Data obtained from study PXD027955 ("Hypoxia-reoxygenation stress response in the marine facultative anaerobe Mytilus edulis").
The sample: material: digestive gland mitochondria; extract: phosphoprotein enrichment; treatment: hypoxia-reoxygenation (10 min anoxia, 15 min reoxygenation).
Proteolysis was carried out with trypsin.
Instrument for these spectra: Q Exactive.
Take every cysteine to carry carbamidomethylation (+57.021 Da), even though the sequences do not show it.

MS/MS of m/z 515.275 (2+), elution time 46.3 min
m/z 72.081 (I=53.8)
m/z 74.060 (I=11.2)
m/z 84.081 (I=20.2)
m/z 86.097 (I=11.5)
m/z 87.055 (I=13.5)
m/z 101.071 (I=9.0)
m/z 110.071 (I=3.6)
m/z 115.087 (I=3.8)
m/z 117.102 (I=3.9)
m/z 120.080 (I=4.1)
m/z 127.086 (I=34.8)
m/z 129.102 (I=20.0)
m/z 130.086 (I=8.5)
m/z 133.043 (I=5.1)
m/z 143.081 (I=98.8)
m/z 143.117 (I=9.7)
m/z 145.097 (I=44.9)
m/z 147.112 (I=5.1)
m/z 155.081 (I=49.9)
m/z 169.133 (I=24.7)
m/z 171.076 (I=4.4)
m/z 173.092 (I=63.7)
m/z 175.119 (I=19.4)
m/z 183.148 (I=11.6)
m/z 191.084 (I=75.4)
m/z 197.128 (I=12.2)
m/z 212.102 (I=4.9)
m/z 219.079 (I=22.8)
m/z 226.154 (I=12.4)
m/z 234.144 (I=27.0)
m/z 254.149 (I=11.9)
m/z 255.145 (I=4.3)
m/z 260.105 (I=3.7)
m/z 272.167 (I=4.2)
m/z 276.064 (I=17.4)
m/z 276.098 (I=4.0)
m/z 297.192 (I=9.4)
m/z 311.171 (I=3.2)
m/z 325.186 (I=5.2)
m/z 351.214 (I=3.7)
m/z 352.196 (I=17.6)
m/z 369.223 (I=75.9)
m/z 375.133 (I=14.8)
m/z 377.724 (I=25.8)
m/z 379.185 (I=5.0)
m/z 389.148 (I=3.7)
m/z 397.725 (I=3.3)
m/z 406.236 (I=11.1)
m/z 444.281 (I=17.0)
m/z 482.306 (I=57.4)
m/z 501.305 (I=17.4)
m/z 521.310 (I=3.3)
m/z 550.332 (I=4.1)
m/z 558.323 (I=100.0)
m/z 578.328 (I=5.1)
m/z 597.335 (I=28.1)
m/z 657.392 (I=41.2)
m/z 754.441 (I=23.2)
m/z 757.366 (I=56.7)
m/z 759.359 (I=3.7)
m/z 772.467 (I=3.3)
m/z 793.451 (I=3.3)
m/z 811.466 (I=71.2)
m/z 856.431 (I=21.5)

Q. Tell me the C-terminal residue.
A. The residue is lysine (K).

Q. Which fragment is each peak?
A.
147.112	y(1) +K
234.144	y(2) +S
444.281	y(4) +PI
501.305	y(5) +G
558.323	y(6) +G
657.392	y(7) +V
754.441	y(8) +P
377.724	y(8)(2+)
811.466	y(9) +G
406.236	y(9)(2+)
219.079	b(2) +SM
276.098	b(3) +G
129.102	y(1)-H2O
130.086	y(1)-NH3
793.451	y(9)-H2O
397.725	y(9)-NH3(2+)
191.084	a(2)
212.102	internal-GGP
254.149	internal-GPV
311.171	internal-GPVG
325.186	internal-GGPI
521.310	internal-PVGGPI
72.081	immonium V
84.081	immonium K-NH3
86.097	immonium L/I

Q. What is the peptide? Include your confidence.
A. SMGPVGGPISK
ID confidence: 0.99

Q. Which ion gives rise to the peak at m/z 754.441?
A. The identity of the m/z 754.441 peak is y(8): the last 8 residues (PVGGPISK), charge 1+.